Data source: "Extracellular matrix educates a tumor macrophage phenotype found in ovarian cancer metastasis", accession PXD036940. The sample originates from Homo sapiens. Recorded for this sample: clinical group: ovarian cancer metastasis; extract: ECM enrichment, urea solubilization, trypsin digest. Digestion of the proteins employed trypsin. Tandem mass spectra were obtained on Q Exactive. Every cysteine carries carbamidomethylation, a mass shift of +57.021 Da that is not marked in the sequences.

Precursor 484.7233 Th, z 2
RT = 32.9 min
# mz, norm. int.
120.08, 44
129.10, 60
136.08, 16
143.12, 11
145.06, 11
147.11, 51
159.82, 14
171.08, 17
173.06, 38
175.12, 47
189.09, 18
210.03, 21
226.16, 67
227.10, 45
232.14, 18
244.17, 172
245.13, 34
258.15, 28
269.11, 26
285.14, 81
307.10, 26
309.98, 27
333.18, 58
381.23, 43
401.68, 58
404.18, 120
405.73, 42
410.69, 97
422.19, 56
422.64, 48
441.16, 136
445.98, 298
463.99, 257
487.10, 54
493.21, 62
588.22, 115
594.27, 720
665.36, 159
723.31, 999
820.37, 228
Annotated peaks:
- y1, 147.11
- y2, 244.17
- y3, 381.23
- y5, 665.36
- y5++, 333.18
- b1, 173.06
- b3, 441.16
- b4, 588.22
- y1-H2O, 129.10
- y2-H2O, 226.16
- a1, 145.06
- immonium F, 120.08
Ranking:
  [Carbamyl]-EMHFHPK [0.90]
Modifications: carbamylation on the N-terminus
Molecular formula: C43H61N13O11S
Precursor mass error: -1.4 ppm
Intensity explained: 22%
Backbone bonds with an ion: 6 of 6
Source protein: Pyruvate carboxylase, mitochondrial (PC, P11498)
Species: Homo sapiens
Observed mass: 967.432 Da
Order not shown by the fragments: none